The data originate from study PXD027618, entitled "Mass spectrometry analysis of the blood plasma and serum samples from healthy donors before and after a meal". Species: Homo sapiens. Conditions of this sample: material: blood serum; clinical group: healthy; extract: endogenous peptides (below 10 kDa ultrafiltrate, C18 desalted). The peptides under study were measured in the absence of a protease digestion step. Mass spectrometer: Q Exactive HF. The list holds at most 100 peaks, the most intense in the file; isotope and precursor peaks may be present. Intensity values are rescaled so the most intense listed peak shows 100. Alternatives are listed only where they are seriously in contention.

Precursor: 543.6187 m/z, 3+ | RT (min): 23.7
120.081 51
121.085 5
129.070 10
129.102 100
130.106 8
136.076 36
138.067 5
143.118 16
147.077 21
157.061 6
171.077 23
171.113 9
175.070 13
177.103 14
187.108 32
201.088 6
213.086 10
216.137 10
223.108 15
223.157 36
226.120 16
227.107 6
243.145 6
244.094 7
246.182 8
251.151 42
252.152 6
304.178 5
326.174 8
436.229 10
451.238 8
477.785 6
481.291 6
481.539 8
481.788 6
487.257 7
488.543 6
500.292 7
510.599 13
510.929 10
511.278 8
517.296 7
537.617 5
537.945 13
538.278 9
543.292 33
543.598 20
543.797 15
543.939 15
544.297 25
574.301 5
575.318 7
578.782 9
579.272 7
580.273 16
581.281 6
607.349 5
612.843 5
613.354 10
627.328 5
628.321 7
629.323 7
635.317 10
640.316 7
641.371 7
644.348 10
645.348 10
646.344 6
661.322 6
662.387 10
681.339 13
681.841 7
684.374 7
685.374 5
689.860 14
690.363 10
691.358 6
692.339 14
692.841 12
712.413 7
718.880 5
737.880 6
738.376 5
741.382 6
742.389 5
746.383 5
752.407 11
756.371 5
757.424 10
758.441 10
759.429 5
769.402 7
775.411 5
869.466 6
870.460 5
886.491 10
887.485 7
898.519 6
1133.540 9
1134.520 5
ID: HLAEEYGERAINKV
Posterior probability: 0.99
PTMs: none | Theoretical neutral mass: 1627.8318 Da | Precursor error: +1.5 ppm | Share of listed intensity explained: 27% | Protein: WD repeat-containing protein 44 (WDR44, Q5JSH3) | Species: Homo sapiens | Measured neutral mass: 1627.834 Da | Order taken from the database: A3-E4, Y6-A10
What each peak is: imm. Y 136.076; a2 223.157; b4++ 226.120; y2 246.182; b2 251.151; b2 isotope 252.152; b3-H2O 304.178; b4 451.238; precursor-H2O+++ 537.617; precursor-NH3+++ 537.945; precursor-NH3+++ isotope 538.278; b10++ 578.782; b5 580.273; b5 isotope 581.281; b11++ 635.317; y12-NH3++ 681.339; y12-NH3++ isotope 681.841; y12++ 689.860; y12++ isotope 690.363; b12++ 692.339; b12++ isotope 692.841; y13-NH3++ 737.880; y13-NH3++ isotope 738.376; y13++ 746.383; b13++ 756.371